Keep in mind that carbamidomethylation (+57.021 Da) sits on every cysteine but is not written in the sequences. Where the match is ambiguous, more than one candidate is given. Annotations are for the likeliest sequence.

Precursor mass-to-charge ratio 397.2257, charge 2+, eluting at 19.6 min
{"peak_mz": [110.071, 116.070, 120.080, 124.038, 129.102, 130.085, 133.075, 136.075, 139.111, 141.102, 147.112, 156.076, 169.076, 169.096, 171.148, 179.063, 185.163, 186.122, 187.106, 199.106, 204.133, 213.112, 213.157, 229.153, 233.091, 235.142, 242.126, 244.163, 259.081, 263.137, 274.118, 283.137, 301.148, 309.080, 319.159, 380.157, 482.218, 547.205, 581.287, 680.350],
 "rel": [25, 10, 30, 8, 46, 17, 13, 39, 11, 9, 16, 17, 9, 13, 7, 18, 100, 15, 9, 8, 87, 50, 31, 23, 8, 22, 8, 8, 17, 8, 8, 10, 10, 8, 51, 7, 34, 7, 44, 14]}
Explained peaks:
147.112 y1
204.133 y2
319.159 y3
482.218 y4
581.287 y5
680.350 y6
213.157 b2
129.102 y1-H2O
130.085 y1-NH3
186.122 y2-H2O
187.106 y2-NH3
301.148 y3-H2O
185.163 a2
235.142 int(VY-CO)
263.137 int(VY)
136.075 imm Y
Best match: IVVYDGK (0.99)
PTMs: none; Calculated mass: 792.4382 Da; Precursor error: -1.6 ppm; Share of listed intensity explained: 62%; Bond coverage: 6 of 6; Precursor neutral mass: 792.437 Da; Order not shown by the fragments: none

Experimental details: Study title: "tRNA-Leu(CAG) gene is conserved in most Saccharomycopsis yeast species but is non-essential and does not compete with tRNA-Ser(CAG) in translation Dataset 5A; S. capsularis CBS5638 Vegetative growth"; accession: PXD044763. The material is from Saccharomycopsis capsularis. Conditions of this sample: strain: CBS5638; material: cells; time: 3 days (vegetative growth); medium: YPD agar. The digestion used trypsin. MS instrument: Q Exactive | fragmentation: HCD.